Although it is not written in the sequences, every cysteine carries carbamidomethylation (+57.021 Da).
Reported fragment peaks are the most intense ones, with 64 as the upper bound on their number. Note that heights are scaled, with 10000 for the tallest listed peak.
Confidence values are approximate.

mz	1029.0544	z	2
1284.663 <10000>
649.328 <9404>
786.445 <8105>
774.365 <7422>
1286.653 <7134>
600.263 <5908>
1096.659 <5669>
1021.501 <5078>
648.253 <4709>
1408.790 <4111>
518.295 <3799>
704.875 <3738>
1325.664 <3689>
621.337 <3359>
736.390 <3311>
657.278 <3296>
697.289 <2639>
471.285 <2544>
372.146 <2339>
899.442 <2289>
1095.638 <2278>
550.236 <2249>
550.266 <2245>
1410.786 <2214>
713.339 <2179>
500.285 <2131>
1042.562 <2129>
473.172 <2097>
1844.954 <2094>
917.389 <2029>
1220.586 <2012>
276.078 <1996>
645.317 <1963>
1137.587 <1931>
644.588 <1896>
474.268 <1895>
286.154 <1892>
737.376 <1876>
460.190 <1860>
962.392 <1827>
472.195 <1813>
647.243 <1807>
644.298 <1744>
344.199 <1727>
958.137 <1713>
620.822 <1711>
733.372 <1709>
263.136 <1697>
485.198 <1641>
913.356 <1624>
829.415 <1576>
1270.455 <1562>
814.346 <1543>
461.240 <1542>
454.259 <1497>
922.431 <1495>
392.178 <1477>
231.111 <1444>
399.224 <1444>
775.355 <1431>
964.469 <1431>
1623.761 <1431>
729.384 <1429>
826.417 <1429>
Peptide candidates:
* VIFTGMPTDPLVGEQVVVR | 0.90
Modified residues: none
Elemental formula: C93H153N23O27S
Calculated mass: 2056.1027 Da
Share of listed intensity explained: 21%
Backbone bonds with an ion: 5 of 18
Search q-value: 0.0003
Protein: Myotubularin-related protein 5 (Sbf1, Q6ZPE2)
Position in protein: 936-954
Taxon: Mus musculus
Precursor neutral mass: 2056.094 Da
Residues the ladder does not order: V1-I2, F3-G5, P7-D9, P10-V12, G13-R19
Assigned peaks:
500.29  b5-H2O
518.30  b5
621.34  a6
649.33  b6
786.45  y7
829.42  b8-H2O
1095.64  y10
1408.79  y13
1844.95  y17

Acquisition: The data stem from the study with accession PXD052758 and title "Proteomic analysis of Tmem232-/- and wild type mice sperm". Organism of origin: Mus musculus. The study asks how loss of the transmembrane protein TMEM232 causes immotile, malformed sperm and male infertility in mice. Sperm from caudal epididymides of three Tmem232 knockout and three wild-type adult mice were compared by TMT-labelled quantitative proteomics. Sample conditions: material: sperm from caudal epididymis; time: 8 weeks old; multiplexed genotypes: Tmem232 knockout and wild type. Enzyme used for proteolysis: trypsin. Acquisition instrument: timsTOF Pro. Peaks come from MaxQuant's processed lists, in which most multiply charged fragments are given as 1+.